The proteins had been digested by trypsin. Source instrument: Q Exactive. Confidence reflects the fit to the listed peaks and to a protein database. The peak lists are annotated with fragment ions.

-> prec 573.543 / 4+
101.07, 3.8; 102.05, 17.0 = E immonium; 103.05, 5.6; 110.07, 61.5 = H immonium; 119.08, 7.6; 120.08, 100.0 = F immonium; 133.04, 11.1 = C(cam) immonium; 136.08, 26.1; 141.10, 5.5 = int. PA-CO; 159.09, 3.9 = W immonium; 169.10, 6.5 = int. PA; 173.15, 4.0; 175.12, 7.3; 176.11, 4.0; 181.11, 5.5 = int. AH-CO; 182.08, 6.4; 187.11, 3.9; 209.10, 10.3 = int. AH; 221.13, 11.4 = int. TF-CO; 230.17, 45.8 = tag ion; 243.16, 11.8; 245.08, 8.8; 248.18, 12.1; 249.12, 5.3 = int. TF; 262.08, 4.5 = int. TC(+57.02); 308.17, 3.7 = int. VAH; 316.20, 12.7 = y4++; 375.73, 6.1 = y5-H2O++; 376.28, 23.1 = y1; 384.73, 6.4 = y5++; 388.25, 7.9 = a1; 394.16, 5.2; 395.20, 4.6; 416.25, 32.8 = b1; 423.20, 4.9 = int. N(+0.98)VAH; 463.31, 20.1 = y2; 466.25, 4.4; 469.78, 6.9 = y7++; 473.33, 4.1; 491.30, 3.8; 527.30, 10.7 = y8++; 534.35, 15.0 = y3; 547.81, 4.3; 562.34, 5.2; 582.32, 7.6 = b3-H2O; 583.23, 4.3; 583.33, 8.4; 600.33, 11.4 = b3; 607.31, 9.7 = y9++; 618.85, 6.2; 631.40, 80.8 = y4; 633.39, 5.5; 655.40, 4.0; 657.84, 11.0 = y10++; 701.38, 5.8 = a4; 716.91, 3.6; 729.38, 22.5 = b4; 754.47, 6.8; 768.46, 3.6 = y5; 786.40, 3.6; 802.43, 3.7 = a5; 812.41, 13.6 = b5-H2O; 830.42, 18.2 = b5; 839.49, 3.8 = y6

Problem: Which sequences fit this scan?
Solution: (+229.16)-WPSETFTC(+57.02)N(+0.98)VAHPASK(+229.16)
Chance of being right: 99%

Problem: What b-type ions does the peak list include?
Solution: b1, b3, b4 and b5.

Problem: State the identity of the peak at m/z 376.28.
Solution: For m/z 376.28, the assignment is y1: the last residue (K), charge 1+.

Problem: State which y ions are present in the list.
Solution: y1, y2, y3, y4, y5, y6, y7, y8, y9 and y10.